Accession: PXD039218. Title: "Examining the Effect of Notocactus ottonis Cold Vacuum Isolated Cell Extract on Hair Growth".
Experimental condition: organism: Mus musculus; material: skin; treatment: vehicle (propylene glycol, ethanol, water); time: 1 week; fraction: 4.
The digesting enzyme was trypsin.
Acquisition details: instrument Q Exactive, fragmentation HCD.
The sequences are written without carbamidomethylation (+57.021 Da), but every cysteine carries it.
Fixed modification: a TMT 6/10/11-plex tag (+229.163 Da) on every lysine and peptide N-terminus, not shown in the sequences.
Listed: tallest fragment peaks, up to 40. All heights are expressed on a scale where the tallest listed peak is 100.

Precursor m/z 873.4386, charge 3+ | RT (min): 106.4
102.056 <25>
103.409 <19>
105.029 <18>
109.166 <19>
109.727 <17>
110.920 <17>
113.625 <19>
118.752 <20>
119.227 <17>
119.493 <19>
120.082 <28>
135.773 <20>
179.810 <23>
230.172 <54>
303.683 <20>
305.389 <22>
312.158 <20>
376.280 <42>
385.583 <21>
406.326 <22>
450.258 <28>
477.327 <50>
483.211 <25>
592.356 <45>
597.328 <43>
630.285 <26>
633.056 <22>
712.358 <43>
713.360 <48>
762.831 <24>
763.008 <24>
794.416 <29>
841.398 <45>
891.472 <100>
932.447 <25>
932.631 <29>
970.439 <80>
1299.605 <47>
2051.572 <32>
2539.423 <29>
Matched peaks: [(376.280, "y1"), (477.327, "y2"), (592.356, "y3"), (794.416, "y5"), (891.472, "y6"), (450.258, "b2"), (597.328, "b3"), (712.358, "b4"), (841.398, "b5"), (970.439, "b6"), (1299.605, "b9"), (102.056, "imm(E)"), (120.082, "imm(F)"), (230.172, "cleaved tag")]
Putative peptide: GYFN(+0.98)EELSEILSDPSDDTK
Conf.: 99%
Mods: deamidation on N4 | Matched intensity: 53% | Cleavages seen: 11 of 18 | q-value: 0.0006 | Neutral mass: 2617.294 Da